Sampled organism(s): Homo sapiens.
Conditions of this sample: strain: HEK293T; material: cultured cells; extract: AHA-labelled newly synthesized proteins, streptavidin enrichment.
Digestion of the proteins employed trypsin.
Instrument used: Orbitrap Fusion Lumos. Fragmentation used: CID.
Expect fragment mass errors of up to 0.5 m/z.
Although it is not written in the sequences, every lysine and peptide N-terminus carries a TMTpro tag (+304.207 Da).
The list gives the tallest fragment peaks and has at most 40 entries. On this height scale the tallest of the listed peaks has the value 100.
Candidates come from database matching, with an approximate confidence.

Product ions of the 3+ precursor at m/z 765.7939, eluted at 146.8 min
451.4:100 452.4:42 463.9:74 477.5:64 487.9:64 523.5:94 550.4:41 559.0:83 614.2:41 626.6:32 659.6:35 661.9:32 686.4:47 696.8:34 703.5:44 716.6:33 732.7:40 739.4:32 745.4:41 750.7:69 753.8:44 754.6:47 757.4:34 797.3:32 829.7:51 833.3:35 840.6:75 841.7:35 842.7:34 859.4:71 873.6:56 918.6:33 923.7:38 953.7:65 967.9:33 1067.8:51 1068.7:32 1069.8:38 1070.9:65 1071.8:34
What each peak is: y(1) = 451.4; y(1) isotope = 452.4; b(7)^2 = 523.5; y(2) = 550.4; b(8)^2 = 559.0; y(3) = 703.5; y(11)^2 = 754.6; b(12)^2 = 797.3; y(4) = 840.6; y(4) isotope = 841.7; b(13)^2 = 873.6; y(5) = 953.7
Hits:
  QILEDAAALIIHH[Oxidation]VK - 90%
Elemental formula: C92[13C]14H177N23[15N]4O28 | Theoretical neutral mass: 2294.3607 Da | Error: -0.4 ppm | Precursor neutral mass: 2294.360 Da